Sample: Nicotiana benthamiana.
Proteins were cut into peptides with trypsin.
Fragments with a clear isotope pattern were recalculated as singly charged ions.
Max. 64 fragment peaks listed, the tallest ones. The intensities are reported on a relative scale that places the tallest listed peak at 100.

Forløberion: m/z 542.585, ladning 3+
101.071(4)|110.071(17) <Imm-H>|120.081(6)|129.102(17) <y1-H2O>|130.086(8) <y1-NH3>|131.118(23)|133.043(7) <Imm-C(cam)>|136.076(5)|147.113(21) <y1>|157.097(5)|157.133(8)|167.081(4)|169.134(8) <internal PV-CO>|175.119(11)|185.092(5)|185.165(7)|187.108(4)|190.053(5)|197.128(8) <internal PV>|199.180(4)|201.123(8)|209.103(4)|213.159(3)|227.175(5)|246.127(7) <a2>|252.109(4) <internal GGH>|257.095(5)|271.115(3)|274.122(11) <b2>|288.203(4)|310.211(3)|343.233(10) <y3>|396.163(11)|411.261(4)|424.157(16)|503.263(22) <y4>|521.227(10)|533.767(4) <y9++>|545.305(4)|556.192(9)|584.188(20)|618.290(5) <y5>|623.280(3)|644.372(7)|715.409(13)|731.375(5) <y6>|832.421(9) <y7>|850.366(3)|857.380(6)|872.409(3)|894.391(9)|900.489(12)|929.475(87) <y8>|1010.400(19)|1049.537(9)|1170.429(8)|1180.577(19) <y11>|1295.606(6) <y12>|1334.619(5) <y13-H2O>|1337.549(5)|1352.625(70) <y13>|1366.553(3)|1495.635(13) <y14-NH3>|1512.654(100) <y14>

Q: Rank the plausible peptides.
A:
1. IC[Carbamidomethyl]GDGGHPTIDC[Carbamidomethyl]PVK | 99%

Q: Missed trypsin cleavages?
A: Missed cleavages: none.

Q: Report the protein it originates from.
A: Branchpoint-bridging protein-like (LOC104219231, A0A1U7VTA4, Nicotiana sylvestris), residues 433 to 447 (shared; other genes: 4).

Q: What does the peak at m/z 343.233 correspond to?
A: Assignment for m/z 343.233: y3, i.e. the last 3 residues (PVK), charge 1+.

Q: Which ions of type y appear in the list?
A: y1, y3, y4, y5, y6, y7, y8, y9, y11, y12, y13 and y14.